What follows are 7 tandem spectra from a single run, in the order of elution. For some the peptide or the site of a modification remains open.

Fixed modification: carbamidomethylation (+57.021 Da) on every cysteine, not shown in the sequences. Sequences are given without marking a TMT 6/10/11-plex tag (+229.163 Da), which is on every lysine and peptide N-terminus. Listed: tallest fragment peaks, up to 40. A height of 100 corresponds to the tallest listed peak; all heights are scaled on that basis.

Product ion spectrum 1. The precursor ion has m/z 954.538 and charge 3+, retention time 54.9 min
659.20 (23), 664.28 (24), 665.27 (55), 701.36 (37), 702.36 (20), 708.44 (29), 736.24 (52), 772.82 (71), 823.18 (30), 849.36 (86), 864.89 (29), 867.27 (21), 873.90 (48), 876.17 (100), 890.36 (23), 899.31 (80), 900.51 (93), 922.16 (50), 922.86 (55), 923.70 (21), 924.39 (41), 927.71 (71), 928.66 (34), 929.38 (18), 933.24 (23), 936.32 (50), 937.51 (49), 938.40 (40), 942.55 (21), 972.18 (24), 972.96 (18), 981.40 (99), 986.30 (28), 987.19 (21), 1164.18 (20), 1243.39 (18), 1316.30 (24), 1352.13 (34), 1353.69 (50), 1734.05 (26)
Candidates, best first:
1) SSEPVKETVQTTQSPTPVEK selected as M+2 (confidence 0.90)
Interpreted peaks:
701.36 → y4
899.31 → y6
986.30 → y7
1164.18 → y17++
708.44 → b9++
873.90 → b12++
981.40 → b14++
659.20 → y10++ or b8++
772.82 → y12++ or b10++
823.18 → b11++ or y13++
864.89 → b12-NH3++ or b12-H2O++
1316.30 → y10 or b8
702.36 → y4 isotope
987.19 → y7 isotope

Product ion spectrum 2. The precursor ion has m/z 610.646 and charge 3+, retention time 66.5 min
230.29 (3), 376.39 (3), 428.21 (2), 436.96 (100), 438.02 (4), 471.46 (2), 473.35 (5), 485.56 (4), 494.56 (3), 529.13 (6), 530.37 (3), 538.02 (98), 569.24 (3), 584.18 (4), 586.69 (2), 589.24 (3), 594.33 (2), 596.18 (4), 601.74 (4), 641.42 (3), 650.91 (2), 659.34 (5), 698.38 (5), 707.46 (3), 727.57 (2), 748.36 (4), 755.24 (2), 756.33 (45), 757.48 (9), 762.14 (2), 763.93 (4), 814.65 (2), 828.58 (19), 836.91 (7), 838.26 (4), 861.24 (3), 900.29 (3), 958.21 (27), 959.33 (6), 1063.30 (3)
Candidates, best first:
1) FYTDSN[Deamidated]GREILER (confidence 0.99)
Interpreted peaks:
659.34 → y5
436.96 → y7++
538.02 → y9++
727.57 → y12++
756.33 → b4
958.21 → b6
650.91 → b9++
707.46 → b10++
763.93 → b11++
828.58 → b12++
757.48 → b4 isotope
959.33 → b6 isotope

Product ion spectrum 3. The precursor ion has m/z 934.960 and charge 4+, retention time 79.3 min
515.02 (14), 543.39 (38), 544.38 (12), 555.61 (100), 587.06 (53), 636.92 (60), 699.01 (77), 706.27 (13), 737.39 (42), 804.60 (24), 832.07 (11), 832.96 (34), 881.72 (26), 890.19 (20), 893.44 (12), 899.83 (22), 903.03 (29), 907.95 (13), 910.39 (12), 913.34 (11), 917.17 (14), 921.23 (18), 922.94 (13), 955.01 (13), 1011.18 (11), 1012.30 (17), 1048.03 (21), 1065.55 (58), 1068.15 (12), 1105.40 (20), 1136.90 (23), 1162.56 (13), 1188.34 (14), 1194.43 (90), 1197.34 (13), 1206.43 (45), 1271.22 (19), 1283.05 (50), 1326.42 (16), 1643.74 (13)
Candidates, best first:
1) VVDYSQFQESDDADEDYGR[Deamidated]DSGPPTKK (confidence 0.30)
2) VVDYSQFQ[Deamidated]ESDDADEDYGRDSGPPTKK (confidence 0.20)
3) VVDYSQ[Deamidated]FQESDDADEDYGRDSGPPTKK (confidence 0.05)
These differ only in where the modification sits.
Interpreted peaks for the first candidate:
515.02 → y5++
587.06 → y7++
832.96 → y11++
955.01 → y13++
636.92 → y13+++
1012.30 → y14++
1048.03 → y15++
699.01 → y15+++
1105.40 → y16++
737.39 → y16+++
1206.43 → y18++
1271.22 → y19++
1011.18 → y23+++
1065.55 → y24+++
1136.90 → y26+++
543.39 → b3
706.27 → b4
1283.05 → b20++
893.44 → a6
1326.42 → b21++ or y20-H2O++
544.38 → b3 isotope

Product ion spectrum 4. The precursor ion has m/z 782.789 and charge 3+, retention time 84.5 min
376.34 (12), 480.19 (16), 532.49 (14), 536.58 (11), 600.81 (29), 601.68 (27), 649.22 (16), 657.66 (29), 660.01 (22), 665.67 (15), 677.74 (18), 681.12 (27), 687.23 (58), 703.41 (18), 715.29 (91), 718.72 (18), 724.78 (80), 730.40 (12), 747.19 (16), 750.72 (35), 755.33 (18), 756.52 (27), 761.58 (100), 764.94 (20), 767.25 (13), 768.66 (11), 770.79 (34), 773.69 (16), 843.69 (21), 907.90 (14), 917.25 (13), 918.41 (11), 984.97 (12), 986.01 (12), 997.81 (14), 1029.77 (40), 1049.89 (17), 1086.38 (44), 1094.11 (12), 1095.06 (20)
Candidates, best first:
1) KLEELELDEQQ[Deamidated]RK (confidence 0.45)
2) KLEELELDEQ[Deamidated]QRK (confidence 0.40)
These differ only in where the modification sits.
Interpreted peaks for the first candidate:
376.34 → y1
532.49 → y2
536.58 → b5++
600.81 → b6++
657.66 → b7++
715.29 → b8++
843.69 → b10++
907.90 → b11++
986.01 → b12++

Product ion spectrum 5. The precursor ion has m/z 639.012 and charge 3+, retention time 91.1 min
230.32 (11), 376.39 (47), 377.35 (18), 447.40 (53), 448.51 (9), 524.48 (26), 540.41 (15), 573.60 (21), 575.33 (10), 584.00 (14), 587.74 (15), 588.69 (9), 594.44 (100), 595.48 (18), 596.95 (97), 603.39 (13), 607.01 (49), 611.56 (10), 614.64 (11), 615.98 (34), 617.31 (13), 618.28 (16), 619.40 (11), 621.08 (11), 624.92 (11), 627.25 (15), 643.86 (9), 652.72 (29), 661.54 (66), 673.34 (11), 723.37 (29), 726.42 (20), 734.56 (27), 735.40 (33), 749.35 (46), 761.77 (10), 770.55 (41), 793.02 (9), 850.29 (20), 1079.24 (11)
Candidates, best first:
1) YQEVTNN[Deamidated]LEFAK (confidence 0.50)
2) YQEVTN[Deamidated]NLEFAK (confidence 0.50)
These differ only in where the modification sits.
Interpreted peaks for the first candidate:
376.39 → y1
447.40 → y2
594.44 → y3
723.37 → y4
584.00 → y8++
749.35 → b4
850.29 → b5
540.41 → b7++
596.95 → b8++
661.54 → b9++
770.55 → b11++
524.48 → y7-H2O++
448.51 → y2 isotope
595.48 → y3 isotope

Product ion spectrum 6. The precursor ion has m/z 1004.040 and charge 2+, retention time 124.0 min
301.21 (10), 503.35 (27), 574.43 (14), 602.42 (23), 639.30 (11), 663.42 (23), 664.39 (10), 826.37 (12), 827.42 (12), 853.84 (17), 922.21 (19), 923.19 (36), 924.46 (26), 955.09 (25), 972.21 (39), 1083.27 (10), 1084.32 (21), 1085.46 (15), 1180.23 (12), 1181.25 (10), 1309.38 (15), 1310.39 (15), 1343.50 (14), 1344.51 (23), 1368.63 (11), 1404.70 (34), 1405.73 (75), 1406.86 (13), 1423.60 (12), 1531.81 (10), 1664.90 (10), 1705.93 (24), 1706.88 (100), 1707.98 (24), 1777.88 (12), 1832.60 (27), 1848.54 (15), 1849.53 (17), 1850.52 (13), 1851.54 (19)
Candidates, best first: no reliable match

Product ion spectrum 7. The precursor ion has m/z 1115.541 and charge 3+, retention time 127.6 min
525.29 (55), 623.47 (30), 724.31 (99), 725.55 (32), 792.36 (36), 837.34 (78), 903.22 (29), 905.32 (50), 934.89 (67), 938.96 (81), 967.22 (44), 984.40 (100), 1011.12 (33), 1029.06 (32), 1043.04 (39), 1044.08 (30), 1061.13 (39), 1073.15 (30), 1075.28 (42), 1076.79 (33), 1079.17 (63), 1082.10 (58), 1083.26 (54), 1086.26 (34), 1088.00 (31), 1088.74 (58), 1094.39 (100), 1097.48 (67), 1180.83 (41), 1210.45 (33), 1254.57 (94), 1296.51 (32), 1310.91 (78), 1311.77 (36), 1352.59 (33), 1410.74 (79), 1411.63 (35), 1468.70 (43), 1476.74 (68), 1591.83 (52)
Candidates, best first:
1) HSAPGLLSM[Oxidation]ANSGPSTN[Deamidated]GCQFFITCSK (confidence 0.60)
2) HSAP[Oxidation]GLLSMANSGPSTN[Deamidated]GCQFFITCSK (confidence 0.35)
These differ only in where the modification sits.
Interpreted peaks for the first candidate:
623.47 → y3
724.31 → y4
837.34 → y5
984.40 → y6
1476.74 → y10
1591.83 → y11
938.96 → y14++
967.22 → y15++
1011.12 → y16++
1410.74 → y24++
525.29 → b3
792.36 → b6
905.32 → b7
1210.45 → b10
1468.70 → b13
934.89 → b17++
1180.83 → b21++
1254.57 → b22++
1310.91 → b23++

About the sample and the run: The sample was taken from Homo sapiens. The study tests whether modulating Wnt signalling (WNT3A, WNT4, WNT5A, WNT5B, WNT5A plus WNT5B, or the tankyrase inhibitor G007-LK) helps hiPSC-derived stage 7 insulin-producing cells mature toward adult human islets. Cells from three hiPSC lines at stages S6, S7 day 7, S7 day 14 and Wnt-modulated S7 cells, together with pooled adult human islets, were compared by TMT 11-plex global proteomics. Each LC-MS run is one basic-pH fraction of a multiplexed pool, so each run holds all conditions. Sample details: run type: fraction series; material: hiPSC-derived pancreatic endocrine cells and adult pancreatic islets (mixed in TMT pool); extract: basic pH reversed-phase peptide fraction. Proteins were proteolysed with trypsin. The spectra come from Orbitrap Fusion, and fragmentation was by CID. Fragment tolerance: 0.5 m/z.